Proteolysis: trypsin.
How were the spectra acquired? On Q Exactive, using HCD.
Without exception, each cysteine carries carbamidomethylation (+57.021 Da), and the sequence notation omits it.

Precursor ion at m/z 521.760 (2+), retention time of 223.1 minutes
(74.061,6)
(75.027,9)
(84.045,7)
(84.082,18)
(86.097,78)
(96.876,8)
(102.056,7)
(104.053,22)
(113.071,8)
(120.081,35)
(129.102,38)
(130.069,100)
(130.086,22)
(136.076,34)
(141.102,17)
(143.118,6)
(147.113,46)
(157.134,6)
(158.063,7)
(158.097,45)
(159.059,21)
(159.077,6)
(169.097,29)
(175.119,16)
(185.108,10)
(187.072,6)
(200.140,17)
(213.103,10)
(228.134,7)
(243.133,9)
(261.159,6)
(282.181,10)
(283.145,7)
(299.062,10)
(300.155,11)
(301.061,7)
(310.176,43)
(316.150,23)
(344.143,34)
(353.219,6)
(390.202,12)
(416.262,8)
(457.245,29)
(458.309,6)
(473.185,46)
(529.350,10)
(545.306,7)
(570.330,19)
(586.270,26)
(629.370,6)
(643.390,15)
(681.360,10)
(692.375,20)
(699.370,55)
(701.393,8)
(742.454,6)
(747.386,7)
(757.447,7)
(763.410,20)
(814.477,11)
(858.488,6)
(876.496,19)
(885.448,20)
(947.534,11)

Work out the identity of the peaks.
| m/z | ion |
|---|---|
| 147.113 | y1 |
| 310.176 | y2 |
| 457.245 | y3 |
| 570.330 | y4 |
| 699.370 | y5 |
| 885.448 | y6 |
| 158.063 | b1 |
| 344.143 | b2 |
| 473.185 | b3 |
| 586.270 | b4 |
| 129.102 | y1-H2O |
| 130.086 | y1-NH3 |
| 681.360 | y5-H2O |
| 130.069 | a1 |
| 316.150 | a2 |
| 243.133 | EI internal |
| 261.159 | IF internal |
| 390.202 | EIF internal |
| 84.045 | E-H2O immonium |
| 84.082 | K-NH3 immonium |
| 86.097 | L/I immonium |
| 102.056 | E immonium |
| 104.053 | M immonium |
| 120.081 | F immonium |
| 136.076 | Y immonium |

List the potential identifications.
* [Delta:H(2)C(2)]-MWEIFYK: 0.85

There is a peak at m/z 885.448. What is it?
m/z 885.448, ion y6, the last 6 residues (WEIFYK), charge 1+.